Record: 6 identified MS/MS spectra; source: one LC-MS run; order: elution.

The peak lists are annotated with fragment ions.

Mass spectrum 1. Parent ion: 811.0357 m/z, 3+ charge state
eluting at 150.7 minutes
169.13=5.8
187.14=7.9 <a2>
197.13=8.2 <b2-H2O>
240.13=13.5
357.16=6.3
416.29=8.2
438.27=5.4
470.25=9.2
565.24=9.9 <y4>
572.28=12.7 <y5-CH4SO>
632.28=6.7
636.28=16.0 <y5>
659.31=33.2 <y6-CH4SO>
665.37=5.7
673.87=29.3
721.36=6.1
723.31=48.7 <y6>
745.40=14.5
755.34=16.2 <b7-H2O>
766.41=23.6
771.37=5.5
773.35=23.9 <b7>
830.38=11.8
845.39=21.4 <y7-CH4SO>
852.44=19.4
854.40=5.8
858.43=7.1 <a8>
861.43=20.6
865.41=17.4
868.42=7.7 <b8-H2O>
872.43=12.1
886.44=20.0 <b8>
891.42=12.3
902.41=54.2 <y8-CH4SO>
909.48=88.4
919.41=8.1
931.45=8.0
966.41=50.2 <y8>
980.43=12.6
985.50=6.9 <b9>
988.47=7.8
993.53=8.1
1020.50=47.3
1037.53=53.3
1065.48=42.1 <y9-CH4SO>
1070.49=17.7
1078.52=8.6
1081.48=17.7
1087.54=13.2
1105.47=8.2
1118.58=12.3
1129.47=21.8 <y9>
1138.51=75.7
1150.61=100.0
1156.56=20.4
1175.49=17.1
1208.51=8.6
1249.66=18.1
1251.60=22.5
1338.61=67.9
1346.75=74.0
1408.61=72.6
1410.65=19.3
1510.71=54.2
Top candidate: ITDSPC(+57.02)VLVTSEYGWSANM(+15.99)ER
How sure: 0.90
Close rivals: none
Elemental formula: C103H159N27O37S2; Theoretical neutral mass: 2430.0832 Da
Likely also present: SSVPVLQGSSFDGVIK (2+), giving 416.29 (y4), 852.44 (y8), 1037.53 (y10), 1150.61 (y11)

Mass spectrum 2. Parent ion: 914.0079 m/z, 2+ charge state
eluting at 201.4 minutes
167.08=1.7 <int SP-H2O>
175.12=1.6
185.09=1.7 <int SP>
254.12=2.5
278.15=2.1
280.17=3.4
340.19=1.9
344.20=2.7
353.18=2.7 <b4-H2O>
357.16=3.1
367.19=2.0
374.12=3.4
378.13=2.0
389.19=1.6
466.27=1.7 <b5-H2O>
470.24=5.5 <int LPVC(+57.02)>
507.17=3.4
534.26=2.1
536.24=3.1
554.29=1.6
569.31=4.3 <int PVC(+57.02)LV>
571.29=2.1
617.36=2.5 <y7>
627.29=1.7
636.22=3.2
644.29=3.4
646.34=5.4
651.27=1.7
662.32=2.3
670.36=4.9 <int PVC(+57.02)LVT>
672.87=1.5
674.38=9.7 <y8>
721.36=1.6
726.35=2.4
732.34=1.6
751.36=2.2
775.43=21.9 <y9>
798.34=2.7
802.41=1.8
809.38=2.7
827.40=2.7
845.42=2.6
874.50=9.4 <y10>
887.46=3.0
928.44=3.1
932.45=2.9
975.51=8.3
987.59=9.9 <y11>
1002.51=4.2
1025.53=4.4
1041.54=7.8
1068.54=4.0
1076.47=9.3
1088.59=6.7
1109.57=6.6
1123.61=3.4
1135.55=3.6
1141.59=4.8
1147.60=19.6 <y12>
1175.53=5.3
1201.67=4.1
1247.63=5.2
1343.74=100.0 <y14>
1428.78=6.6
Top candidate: VSPSLPVC(+57.02)LVTGGSGLVGK
How sure: 0.90
Close rivals: none
Elemental formula: C80H139N21O25S; Theoretical neutral mass: 1825.9972 Da

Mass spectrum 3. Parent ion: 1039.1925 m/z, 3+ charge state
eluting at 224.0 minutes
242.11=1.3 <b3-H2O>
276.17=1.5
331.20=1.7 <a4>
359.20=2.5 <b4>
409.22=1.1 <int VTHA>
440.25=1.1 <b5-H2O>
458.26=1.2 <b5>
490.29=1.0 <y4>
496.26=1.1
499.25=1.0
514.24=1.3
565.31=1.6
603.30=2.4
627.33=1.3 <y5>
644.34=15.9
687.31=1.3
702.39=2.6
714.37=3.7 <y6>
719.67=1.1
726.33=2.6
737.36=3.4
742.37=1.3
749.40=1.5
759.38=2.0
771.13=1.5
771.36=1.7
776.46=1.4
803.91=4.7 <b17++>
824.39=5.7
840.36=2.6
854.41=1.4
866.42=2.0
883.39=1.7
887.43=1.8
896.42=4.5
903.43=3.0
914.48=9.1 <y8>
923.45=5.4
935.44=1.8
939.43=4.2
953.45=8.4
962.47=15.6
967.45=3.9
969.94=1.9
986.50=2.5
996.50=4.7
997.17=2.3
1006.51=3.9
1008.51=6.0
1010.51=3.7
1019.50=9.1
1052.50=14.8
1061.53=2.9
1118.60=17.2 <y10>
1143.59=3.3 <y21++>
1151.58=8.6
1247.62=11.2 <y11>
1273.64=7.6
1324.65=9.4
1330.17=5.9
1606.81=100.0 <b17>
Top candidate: TTGVVLDSGDGVTHAVPVYEGFSLSHAIMR
How sure: 0.90
Close rivals: none
Elemental formula: C137H215N37O44S; Theoretical neutral mass: 3114.5444 Da

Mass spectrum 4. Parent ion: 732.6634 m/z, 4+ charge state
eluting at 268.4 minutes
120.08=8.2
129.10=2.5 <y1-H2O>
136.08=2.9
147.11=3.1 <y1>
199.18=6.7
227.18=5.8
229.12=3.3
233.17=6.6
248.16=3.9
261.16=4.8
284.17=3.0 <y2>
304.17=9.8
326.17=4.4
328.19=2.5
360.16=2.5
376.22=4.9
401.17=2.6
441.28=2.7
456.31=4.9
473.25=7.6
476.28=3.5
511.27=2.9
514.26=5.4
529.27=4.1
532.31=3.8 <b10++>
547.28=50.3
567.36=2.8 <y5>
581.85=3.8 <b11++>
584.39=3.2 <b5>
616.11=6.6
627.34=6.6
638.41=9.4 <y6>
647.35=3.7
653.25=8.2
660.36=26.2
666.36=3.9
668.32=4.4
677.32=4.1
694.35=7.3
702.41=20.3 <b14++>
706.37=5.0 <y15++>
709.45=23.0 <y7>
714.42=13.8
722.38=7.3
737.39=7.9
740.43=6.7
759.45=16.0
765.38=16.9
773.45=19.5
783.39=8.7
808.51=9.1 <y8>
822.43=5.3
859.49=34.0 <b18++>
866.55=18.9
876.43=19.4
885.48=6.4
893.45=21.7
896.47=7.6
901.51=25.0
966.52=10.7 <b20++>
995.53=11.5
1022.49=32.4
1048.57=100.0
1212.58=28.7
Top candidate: KIQTLVGDAHVLGALSGGVDSTVAAALVHK
How sure: 0.90
Close rivals: none
Elemental formula: C129H219N37O40; Theoretical neutral mass: 2926.6240 Da
Likely also present: VGFIFQLLPSTDK (2+), giving 304.17 (b3), 547.28 (y5), 660.36 (y6), 773.45 (y7), 901.51 (y8), 1048.57 (y9)

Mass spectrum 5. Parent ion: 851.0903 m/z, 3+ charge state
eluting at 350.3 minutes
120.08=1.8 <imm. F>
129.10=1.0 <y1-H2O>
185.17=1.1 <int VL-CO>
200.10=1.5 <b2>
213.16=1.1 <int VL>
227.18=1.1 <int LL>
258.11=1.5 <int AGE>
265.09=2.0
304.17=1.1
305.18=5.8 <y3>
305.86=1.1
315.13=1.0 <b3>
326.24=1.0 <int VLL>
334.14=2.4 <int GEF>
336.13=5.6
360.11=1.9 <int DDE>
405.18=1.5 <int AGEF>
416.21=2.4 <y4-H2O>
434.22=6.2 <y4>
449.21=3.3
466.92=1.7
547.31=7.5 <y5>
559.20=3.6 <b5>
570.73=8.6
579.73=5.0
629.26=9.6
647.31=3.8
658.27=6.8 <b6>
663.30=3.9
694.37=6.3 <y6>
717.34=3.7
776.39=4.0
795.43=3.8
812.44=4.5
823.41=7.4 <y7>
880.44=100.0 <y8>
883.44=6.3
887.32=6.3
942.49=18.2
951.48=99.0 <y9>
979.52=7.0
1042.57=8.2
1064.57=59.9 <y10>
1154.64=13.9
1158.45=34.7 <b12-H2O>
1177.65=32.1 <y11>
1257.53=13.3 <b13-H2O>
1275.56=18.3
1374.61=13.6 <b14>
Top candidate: AQDDEVGDGTTSVVLLAGEFLESAK
How sure: 0.99
Close rivals: none
Elemental formula: C109H175N27O43; Theoretical neutral mass: 2550.2337 Da

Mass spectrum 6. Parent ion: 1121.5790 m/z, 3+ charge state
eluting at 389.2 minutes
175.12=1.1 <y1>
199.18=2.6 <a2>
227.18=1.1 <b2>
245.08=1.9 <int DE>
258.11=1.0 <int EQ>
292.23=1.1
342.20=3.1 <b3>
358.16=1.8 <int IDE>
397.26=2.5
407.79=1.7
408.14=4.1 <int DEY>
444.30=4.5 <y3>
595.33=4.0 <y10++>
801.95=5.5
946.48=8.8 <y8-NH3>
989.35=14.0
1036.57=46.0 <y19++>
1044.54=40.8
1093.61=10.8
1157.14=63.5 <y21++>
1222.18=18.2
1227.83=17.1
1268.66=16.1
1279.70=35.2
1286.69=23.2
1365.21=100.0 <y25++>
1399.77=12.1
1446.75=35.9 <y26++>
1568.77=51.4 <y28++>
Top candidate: IIDEYGDDEQLTVQAAEVLALLGAFEDLRR
How sure: 0.90
Close rivals: none
Elemental formula: C148H236N38O51; Theoretical neutral mass: 3361.7042 Da

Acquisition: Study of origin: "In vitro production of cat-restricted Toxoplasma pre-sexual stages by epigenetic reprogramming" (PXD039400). Organisms in this study: Homo sapiens and Toxoplasma gondii RH. The study tests whether the transcription factors AP2XII-1 and AP2XI-2 repress merozoite genes in Toxoplasma tachyzoites. Human fibroblasts were infected with an RH strain in which both factors carry auxin-inducible degrons. The cells were treated with indole-3-acetic acid for 24, 32 or 48 h or mock-treated, and whole-proteome changes were measured in three biological replicates per condition. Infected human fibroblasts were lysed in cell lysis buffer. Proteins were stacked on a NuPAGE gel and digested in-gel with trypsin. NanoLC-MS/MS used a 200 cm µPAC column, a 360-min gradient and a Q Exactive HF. The sample: strain: RH AP2XII-1 mAID / AP2XI-2 mAID; material: infected human foreskin fibroblast cells; genotype: AP2XII-1 and AP2XI-2 conditional double knockdown (auxin-inducible degron); treatment: indole-3-acetic acid (AP2 depletion); time: 48 h; medium: DMEM with 10% fetal bovine serum. Proteins were proteolysed with trypsin. The measurements were made on Q Exactive HF.